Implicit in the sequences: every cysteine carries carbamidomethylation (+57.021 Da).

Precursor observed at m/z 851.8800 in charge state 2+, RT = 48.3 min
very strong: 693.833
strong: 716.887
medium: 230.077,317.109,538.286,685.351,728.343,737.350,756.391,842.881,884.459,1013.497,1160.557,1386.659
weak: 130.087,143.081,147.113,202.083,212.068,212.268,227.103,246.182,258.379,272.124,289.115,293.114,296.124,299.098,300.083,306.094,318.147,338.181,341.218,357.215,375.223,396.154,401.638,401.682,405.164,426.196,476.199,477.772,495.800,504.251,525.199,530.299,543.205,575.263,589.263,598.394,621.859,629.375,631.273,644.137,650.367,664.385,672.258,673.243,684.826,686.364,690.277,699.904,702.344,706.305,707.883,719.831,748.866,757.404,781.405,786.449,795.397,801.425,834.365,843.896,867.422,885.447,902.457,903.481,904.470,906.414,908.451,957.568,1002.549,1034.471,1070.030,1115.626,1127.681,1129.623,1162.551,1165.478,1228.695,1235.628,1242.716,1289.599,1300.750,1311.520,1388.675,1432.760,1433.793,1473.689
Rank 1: DNSPEFEQAFYEVK
Certainty: very strong
Chemical formula: C77H107N17O27; Theoretical neutral mass: 1701.7522 Da; Explained intensity: 62%; Neutral mass: 1701.745 Da; Stretches of unproven order: D1-N2
Peak identities:
- y11²⁺, 693.833
- y11, 1386.659
- y12²⁺, 737.350
- y12-H2O²⁺, 728.343
- y8, 1013.497
- b2, 230.077
- p-H2O²⁺, 842.881
- y9, 1160.557
- y4, 538.286
- y6, 756.391
- y7, 884.459
- y5, 685.351
- b3, 317.109
- int PE, 227.103
- y2, 246.182
- y3, 375.223
- y1, 147.113
- y10, 1289.599
- y12, 1473.689
- a3, 289.115
- b3-H2O, 299.098
- b10, 1165.478
- y11-H2O²⁺, 684.826
- b5, 543.205
- int PEFEQ, 631.273
- b6, 690.277
- b6-NH3, 673.243
- b6-H2O, 672.258
- b11-NH3, 1311.520
- y7-NH3, 867.422
- y3-H2O, 357.215
- a2, 202.083
- b4-H2O, 396.154
- b2-H2O, 212.068
- b3-NH3, 300.083
- b5-H2O, 525.199
- y1-NH3, 130.087
- int YE, 293.114
Likely interfering peptide: AAEPGYLVTKVVAVDGD/2 at m/z 852.45, with b2 143.081, b3 272.124, y3 306.094, y4 405.164, b5 426.196, y5 476.199, y6 575.263, b6 589.263, b7 702.344, b9 902.457, y9 903.481, y10 1002.549, y11 1115.626, b11 1129.623, b12 1228.695, y14 1432.760

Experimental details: Organism(s): Homo sapiens. MS2 fragmentation method: HCD.